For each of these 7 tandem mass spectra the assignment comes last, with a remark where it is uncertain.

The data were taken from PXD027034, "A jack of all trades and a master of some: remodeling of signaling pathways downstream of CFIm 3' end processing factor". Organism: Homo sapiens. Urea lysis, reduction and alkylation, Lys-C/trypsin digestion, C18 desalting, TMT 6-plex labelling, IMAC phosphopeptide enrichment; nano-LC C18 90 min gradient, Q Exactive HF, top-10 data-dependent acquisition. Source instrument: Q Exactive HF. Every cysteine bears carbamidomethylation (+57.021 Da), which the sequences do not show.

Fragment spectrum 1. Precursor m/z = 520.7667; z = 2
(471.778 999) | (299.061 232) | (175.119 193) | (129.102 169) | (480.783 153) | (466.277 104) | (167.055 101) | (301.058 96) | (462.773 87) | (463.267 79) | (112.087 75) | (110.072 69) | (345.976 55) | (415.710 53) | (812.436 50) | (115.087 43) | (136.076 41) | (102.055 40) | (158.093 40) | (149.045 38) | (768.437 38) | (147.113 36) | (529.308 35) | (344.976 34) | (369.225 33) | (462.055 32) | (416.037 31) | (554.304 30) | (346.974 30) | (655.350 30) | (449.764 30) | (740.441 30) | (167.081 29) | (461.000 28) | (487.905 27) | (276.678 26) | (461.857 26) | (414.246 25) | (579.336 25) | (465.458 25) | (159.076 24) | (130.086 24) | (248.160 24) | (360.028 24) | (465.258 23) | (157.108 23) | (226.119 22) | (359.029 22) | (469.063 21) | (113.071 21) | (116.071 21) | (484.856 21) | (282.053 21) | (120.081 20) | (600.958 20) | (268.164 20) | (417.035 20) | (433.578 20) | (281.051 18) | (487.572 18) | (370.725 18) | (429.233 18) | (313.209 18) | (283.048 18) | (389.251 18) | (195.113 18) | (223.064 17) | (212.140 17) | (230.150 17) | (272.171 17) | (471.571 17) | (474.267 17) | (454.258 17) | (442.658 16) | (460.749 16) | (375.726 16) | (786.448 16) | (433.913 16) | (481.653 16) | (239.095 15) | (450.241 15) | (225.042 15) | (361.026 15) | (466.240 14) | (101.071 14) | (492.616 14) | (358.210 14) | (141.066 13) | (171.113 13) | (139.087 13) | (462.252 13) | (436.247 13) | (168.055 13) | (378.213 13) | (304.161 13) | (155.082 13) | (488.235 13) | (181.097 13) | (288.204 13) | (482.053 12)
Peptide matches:
1. LGSRAS(+79.97)TLR [fairly confident]
2. LGS(+79.97)RASTLR [doubtful]
3. LGSRAST(+79.97)LR [doubtful]
The peaks do not settle the modification site.
Monoisotopic mass: 1039.5176 Da | Cleavages seen: 5 of 8 | From protein: Multivesicular body subunit 12A (MVB12A, Q96EY5) | Residues: 190-198
Interpreted peaks for the leading candidate: 112.087 = R-NH3 immonium; 157.108 = y1-H2O; 158.093 = y1-NH3; 171.113 = b2; 175.119 = y1; 230.150 = a3; 288.204 = y2; 389.251 = y3; 414.246 = b4; 471.778 = precursor-H3PO4(2+); 529.308 = y5-H3PO4; 554.304 = b6-H3PO4; 655.350 = b7-H3PO4; 768.437 = b8-H3PO4

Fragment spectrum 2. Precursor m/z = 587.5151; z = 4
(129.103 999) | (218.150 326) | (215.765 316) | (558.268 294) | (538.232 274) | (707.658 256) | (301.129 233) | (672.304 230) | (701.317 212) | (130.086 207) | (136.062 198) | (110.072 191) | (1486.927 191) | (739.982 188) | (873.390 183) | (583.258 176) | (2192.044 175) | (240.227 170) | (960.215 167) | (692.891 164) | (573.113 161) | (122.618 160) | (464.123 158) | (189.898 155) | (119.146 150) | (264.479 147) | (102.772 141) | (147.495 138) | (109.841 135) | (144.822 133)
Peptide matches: no peptide assigned

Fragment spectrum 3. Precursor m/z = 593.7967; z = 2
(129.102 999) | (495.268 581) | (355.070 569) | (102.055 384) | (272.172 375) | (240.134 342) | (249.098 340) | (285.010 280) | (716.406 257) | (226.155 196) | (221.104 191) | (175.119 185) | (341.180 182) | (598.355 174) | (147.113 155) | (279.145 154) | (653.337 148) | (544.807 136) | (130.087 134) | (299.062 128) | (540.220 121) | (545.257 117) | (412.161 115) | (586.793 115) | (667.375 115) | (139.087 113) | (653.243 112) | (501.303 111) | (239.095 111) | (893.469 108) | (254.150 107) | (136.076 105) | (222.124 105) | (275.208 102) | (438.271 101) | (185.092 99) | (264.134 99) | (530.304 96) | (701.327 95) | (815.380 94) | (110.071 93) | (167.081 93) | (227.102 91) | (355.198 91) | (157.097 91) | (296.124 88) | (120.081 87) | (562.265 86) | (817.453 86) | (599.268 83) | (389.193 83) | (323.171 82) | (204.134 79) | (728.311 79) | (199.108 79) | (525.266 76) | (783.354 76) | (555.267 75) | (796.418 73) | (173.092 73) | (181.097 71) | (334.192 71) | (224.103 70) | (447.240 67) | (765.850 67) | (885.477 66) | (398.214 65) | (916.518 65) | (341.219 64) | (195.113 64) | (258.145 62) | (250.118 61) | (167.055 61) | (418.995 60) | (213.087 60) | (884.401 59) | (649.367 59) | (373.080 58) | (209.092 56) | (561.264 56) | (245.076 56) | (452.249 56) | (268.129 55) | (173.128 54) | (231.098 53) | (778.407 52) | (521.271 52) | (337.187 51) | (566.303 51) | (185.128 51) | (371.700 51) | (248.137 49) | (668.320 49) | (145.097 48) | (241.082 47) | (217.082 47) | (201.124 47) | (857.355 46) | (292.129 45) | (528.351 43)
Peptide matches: no reliable match

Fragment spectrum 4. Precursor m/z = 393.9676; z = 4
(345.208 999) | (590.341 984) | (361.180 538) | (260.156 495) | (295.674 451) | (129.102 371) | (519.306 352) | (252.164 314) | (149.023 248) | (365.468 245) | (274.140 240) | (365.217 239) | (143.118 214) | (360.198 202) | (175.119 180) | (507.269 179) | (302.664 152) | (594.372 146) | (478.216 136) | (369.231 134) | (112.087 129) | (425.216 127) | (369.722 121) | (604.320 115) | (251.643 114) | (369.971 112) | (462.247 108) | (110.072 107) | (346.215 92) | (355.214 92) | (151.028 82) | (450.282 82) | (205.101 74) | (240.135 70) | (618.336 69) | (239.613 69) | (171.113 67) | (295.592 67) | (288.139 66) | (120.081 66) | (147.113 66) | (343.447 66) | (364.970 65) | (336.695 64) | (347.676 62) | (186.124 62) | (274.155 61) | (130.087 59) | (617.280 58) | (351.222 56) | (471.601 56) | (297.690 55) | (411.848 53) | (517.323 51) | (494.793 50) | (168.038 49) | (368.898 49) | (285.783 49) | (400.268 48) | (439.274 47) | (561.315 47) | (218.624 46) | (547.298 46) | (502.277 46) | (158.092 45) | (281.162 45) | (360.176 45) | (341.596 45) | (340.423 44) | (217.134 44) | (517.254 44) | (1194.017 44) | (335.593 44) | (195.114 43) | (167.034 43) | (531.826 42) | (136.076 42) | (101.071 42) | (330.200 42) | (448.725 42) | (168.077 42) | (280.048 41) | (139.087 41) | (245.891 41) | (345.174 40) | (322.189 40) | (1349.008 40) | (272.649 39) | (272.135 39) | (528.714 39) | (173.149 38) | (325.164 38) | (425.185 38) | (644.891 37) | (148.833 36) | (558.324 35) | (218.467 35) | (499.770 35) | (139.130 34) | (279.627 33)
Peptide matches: no peptide assigned

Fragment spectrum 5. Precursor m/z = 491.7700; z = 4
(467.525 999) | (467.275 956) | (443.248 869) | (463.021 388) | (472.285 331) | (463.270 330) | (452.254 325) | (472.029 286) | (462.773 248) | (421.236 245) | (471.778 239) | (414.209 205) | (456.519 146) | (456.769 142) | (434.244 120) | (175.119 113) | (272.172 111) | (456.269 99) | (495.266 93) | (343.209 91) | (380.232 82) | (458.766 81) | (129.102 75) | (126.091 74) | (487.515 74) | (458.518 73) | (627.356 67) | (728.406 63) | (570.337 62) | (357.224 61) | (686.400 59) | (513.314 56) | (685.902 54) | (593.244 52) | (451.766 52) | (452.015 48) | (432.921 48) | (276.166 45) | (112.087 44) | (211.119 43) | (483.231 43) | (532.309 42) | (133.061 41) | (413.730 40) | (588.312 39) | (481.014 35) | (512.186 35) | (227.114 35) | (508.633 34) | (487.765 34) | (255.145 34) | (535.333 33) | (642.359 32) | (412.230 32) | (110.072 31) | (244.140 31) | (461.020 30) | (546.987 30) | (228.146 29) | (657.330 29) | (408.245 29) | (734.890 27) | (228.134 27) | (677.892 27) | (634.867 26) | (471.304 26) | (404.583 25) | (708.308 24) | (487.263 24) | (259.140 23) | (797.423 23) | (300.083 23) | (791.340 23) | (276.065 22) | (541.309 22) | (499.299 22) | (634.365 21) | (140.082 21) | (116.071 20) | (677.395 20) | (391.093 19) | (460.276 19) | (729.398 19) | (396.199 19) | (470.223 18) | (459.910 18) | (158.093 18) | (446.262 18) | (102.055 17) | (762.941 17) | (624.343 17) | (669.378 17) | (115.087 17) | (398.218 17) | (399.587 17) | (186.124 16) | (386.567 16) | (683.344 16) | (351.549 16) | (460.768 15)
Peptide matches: unknown

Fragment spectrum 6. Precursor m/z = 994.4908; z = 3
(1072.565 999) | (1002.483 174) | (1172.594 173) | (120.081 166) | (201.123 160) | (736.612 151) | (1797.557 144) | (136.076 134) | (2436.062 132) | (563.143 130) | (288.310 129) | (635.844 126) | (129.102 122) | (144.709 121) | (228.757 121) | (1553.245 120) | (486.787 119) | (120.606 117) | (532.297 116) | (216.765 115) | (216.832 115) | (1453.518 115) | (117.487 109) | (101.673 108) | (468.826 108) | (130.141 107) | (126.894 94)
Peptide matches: unidentified

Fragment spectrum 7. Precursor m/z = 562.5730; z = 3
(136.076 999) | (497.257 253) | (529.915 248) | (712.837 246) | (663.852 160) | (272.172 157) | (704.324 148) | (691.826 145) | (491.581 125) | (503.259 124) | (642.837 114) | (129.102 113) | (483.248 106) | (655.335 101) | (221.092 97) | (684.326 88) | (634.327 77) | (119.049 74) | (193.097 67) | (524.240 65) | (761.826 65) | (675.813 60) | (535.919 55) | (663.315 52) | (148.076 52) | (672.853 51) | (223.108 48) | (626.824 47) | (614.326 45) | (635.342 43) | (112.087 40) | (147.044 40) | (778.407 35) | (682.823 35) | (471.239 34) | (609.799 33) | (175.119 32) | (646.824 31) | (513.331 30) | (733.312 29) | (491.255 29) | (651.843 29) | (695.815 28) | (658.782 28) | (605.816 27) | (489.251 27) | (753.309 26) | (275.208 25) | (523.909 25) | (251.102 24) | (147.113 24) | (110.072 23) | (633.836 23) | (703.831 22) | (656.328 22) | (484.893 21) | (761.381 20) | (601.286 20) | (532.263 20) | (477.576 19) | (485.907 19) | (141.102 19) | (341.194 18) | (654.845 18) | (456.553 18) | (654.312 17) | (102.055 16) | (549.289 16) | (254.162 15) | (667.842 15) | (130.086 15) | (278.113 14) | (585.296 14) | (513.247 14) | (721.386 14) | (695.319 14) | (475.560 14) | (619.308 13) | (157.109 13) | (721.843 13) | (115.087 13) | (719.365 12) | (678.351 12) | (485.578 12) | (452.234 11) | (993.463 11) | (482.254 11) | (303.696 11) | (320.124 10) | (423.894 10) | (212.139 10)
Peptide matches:
1. YGGGGY(+79.97)GRRSRS(+79.97)PR [tentative]
2. YGGGGYGRRS(+79.97)RS(+79.97)PR [tentative]
The peaks do not settle the modification site.
From protein: Serine/arginine-rich splicing factor 2 (SRSF2, Q01130) | Residues: 110-123
Interpreted peaks for the leading candidate: 112.087 = R-NH3 immonium; 136.076 = Y immonium; 157.109 = y1-H2O; 175.119 = y1; 193.097 = a2; 221.092 = b2; 254.162 = y2-H2O; 272.172 = y2; 278.113 = b3; 341.194 = y3-H3PO4; 529.915 = precursor-H3PO4(3+); 658.782 = b12-H3PO4(2+); 684.326 = y12-H3PO4(2+); 712.837 = y13-H3PO4(2+); 733.312 = y12(2+); 753.309 = y13-NH3(2+); 761.826 = y13(2+)